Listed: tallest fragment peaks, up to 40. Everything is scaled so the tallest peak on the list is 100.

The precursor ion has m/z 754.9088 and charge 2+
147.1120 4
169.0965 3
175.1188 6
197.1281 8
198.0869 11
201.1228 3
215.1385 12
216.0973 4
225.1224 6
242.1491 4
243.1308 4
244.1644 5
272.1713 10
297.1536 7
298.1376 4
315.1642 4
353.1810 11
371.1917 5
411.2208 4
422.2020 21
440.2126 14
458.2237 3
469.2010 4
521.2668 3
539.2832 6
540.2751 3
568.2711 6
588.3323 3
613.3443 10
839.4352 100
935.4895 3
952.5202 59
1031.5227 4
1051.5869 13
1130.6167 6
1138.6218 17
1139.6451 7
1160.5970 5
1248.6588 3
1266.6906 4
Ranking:
* EIQSVLPENQVPR (99%)
Explained intensity: 81%; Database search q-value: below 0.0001; Taxon: Homo sapiens; Observed mass: 1507.803 Da; Order taken from the database: E1-I2, P7-E8, N9-V11
Interpreted peaks: 175.12: y1; 272.17: y2; 613.34: y5; 839.44: y7; 952.52: y8; 1051.59: y9; 1138.62: y10; 243.13: b2; 371.19: b3; 458.22: b4; 411.22: y7-H2O(2+); 935.49: y8-NH3; 1248.66: y11-H2O; 225.12: b2-H2O; 353.18: b3-H2O; 440.21: b4-H2O; 539.28: b5-H2O; 215.14: a2; 197.13: int VP; 198.09: int QS-H2O; 216.10: int QS; 242.15: int IQ; 297.15: int QSV-H2O; 315.16: int QSV; 469.20: int PENQ; 568.27: int PENQV

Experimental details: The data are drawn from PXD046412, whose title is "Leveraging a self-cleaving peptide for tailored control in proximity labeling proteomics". organism=Homo sapiens. Experimental condition: material: cells; extract: streptavidin pull-down of biotinylated proteins. Proteins were cut into peptides with trypsin. Instrument of acquisition: Q Exactive HF. Where isotope peaks gave a fragment's charge, it was converted to its singly charged m/z.